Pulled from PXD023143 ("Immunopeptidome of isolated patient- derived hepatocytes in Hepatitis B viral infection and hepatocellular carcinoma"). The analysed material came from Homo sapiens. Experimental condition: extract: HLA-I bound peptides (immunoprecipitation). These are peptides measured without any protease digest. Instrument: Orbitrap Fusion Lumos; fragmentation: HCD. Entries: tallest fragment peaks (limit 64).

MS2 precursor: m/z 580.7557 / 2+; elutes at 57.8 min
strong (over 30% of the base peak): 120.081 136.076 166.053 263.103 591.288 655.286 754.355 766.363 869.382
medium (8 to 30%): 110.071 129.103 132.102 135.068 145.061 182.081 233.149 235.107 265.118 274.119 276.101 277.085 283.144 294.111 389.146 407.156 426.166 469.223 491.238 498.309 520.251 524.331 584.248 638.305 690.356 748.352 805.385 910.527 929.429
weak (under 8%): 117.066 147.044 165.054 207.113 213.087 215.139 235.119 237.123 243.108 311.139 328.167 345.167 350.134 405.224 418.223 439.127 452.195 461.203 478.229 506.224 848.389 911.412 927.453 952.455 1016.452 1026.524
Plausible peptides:
1. GSFDVADRM[Oxidation]F | 0.99
Precursor mass error: +0.0 ppm | Intensity explained: 49% | Bonds covered: 7 of 9 | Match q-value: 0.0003 | Protein match: WD repeat- and FYVE domain-containing protein 4 (WDFY4, Q6ZS81) | Protein's organism: Homo sapiens | Observed mass: 1159.497 Da | Residues the ladder does not order: G1-S2, M9-F10
Labelled peaks: 117.07 (a2); 120.08 (F immonium); 145.06 (b2); 274.12 (b3-H2O); 350.13 (internal SFD); 389.15 (b4-H2O); 405.22 (y3-CH4SO); 407.16 (b4); 452.20 (y3-NH3); 469.22 (y3); 478.23 (a5); 506.22 (b5); 520.25 (y4-CH4SO); 584.25 (y4); 591.29 (y5-CH4SO); 655.29 (y5); 690.36 (y6-CH4SO); 754.36 (y6); 805.39 (y7-CH4SO); 848.39 (b8); 869.38 (y7); 952.46 (y8-CH4SO); 1016.45 (y8)
Probable second peptide in the scan: HPQQFQYTL (2+), giving 132.10 (y1); 233.15 (y2); 235.12 (b2); 491.24 (b4); 638.31 (b5); 766.36 (b6); 927.45 (y7); 929.43 (b7)